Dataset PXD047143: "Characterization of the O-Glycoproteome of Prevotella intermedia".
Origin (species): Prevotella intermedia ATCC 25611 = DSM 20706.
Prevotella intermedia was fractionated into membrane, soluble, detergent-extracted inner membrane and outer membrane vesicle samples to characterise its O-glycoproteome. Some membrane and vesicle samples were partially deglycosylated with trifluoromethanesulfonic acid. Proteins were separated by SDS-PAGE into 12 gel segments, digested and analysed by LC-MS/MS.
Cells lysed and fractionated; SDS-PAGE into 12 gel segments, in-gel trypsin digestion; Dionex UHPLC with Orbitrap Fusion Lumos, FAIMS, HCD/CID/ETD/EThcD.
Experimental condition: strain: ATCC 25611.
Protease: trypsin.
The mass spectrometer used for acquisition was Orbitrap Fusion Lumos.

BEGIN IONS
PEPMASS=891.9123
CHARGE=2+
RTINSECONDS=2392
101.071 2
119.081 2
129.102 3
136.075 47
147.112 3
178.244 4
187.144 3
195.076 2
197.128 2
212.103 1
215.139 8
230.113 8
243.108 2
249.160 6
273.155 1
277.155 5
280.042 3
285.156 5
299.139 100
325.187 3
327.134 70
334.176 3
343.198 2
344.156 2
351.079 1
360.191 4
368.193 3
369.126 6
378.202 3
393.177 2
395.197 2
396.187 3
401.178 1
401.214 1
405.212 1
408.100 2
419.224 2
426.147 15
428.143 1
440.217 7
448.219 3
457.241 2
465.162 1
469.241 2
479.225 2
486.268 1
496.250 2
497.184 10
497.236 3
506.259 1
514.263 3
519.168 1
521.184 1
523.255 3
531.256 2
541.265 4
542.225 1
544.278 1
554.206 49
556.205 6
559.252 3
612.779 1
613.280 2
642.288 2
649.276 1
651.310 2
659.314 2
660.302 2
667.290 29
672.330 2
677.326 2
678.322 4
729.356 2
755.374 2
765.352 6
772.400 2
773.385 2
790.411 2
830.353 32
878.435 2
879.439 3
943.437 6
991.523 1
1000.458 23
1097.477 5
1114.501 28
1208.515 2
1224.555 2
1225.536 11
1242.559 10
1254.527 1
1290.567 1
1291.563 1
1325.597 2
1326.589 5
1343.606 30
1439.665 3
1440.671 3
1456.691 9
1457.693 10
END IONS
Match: YYITQNGLYLGAGC[+119.0041]K, probability 90%
Modifications: cysteinylation on C14
Calculated mass: 1781.8117 Da
Error: -0.9 ppm
Matched intensity: 87%
Residues the ladder does not order: none
Ions assigned: Q immonium at 101.07 | y1-H2O+ at 129.10 | Y immonium at 136.08 | y1+ at 147.11 | internal IT-CO at 187.14 | internal IT-H2O at 197.13 | internal TQ-H2O at 212.10 | internal IT at 215.14 | internal TQ at 230.11 | internal QN at 243.11 | internal YI-CO at 249.16 | internal YI at 277.16 | internal GC[+119.0041] at 280.04 | internal NGL at 285.16 | a2+ at 299.14 | internal ITQ-H2O at 325.19 | b2+ at 327.13 | internal GLY at 334.18 | internal ITQ at 343.20 | internal TQN at 344.16 | internal AGC[+119.0041] at 351.08 | internal YIT-H2O at 360.19 | y2+ at 369.13 | internal YIT at 378.20 | internal TQNG at 401.18 | internal YLGA at 405.21 | internal GAGC[+119.0041] at 408.10 | y3+ at 426.15 | b3+ at 440.22 | internal NGLY at 448.22 | internal ITQN at 457.24 | y4+ at 497.18 | internal YITQ at 506.26 | b4-H2O+ at 523.26 | b4+ at 541.27 | y5+ at 554.21 | b5-H2O+ at 651.31 | y6+ at 667.29 | b6-H2O+ at 765.35 | y7+ at 830.35 | y8+ at 943.44 | y9+ at 1000.46 | y10-NH3+ at 1097.48 | y10+ at 1114.50 | y11-NH3+ at 1225.54 | y11+ at 1242.56 | y12-H2O+ at 1325.60 | y12-NH3+ at 1326.59 | y12+ at 1343.61 | y13-NH3+ at 1439.67 | y13-NH3+ 13C at 1440.67 | y13+ at 1456.69 | y13+ 13C at 1457.69